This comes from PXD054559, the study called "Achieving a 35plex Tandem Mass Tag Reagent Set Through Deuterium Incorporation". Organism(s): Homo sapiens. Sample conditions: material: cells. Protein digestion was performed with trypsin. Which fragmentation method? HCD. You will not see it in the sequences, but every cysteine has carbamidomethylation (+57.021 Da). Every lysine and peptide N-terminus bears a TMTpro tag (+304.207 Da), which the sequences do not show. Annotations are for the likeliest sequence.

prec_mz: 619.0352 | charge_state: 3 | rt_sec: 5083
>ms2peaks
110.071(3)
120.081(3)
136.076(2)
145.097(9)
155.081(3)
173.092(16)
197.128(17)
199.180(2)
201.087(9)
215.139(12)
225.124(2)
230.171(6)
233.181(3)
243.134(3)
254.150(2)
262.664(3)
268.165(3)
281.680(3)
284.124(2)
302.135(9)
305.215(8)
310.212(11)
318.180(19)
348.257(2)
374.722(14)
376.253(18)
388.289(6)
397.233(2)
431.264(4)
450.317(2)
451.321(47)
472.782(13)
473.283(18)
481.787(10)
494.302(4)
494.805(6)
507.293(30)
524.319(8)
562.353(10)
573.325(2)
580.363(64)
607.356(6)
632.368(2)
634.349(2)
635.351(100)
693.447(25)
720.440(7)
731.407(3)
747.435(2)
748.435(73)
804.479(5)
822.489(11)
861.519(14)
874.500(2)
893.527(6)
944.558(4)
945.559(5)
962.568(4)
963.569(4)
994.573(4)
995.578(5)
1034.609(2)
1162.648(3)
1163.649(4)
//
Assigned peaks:
ion	m/z
y1	451.321
y2	580.363
y3	693.447
y4	822.489
y5	893.527
y6	994.573
b1	376.253
b2	507.293
b3	635.351
b4	748.435
b5	861.519
b6	962.568
b8	1162.648
y2-H2O	562.353
y2-H2O++	281.680
y4-H2O	804.479
b4-NH3	731.407
b6-H2O	944.558
a1	348.257
a3	607.356
a4	720.440
TA-CO internal	145.097
TA-H2O internal	155.081
TA internal	173.092
LT-H2O internal	197.128
AE internal	201.087
LT internal	215.139
EI-H2O internal	225.124
EI internal	243.134
TAE-H2O internal	284.124
TAE internal	302.135
intact tag	305.215
b6 13C	963.569
y6 13C	995.578
b8 13C	1163.649
Call: AMQLLTAEIEK [confident]
Theoretical neutral mass: 1854.0782 Da; Error: +3.0 ppm; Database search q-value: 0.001; Protein: KH domain-containing, RNA-binding, signal transduction-associated protein 1 (KHDRBS1, Q07666); Protein positions: 121-131; Taxon: Homo sapiens; Specificity: one end was not made by the enzyme; Stretches of unproven order: none